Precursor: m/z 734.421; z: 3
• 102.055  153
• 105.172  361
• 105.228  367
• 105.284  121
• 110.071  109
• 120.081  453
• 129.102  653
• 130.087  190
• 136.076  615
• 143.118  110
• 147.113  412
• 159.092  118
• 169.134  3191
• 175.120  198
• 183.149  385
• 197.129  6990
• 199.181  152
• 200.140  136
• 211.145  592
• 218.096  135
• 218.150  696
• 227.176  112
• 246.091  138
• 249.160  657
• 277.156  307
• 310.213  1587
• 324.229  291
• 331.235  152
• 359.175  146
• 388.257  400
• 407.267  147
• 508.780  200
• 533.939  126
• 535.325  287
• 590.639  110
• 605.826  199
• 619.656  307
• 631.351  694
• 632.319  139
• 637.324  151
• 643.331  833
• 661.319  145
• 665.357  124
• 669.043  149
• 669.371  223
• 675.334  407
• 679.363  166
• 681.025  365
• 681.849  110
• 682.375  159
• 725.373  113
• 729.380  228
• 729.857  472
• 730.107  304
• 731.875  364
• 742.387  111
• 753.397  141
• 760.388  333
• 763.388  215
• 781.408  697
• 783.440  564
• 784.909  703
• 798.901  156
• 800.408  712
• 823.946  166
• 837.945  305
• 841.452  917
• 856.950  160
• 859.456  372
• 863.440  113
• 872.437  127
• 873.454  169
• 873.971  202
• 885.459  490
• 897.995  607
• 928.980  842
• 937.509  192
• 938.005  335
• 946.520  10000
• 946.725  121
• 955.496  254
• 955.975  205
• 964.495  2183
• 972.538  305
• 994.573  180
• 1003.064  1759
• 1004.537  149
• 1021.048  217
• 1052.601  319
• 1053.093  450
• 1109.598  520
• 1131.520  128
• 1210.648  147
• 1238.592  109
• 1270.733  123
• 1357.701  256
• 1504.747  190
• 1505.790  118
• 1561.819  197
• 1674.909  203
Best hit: PVIPLITGQRVEDTFFGLAK, probability 99%
Monoisotopic mass: 2200.2256 Da | Explained intensity: 63% | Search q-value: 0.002 | Source protein: A-type ATP synthase subunit A (atpA, Q6LYE7) | Position in protein: 205-224 | Protein's organism: Methanococcus maripaludis
Peak annotations: Imm-E = 102.055, Imm-F = 120.081, y1-18 = 129.102, y1-17 = 130.087, y1 = 147.113, a2 = 169.134, int. IP-28 = 183.149, b2 = 197.129, int. LI-28 = 199.181, y2-18 = 200.140, int. IP = 211.145, y2 = 218.150, int. LI = 227.176, b3 = 310.213, int. IPL = 324.229, y3 = 331.235, y4 = 388.257, b4 = 407.267, y5 = 535.325, y17^3 = 631.351, y18^3 = 669.043, y18^3 13C = 669.371, y7 = 783.440, y14^2 = 784.909, y15^2 = 841.452, y16^2 = 897.995, y17-18^2 = 937.509, y17-17^2 = 938.005, y17^2 = 946.520, y18^2 = 1003.064, y19^2 = 1052.601

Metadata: The study covers Nitratidesulfovibrio vulgaris str. Hildenborough and Methanococcus maripaludis S2. Sample details: treatment: monoculture; material: whole cells; medium: CCMA medium, anaerobic, 37 °C; time: stationary phase. Proteolytic enzyme: trypsin. The instrument was Orbitrap Exploris 480, and the fragmentation method was HCD.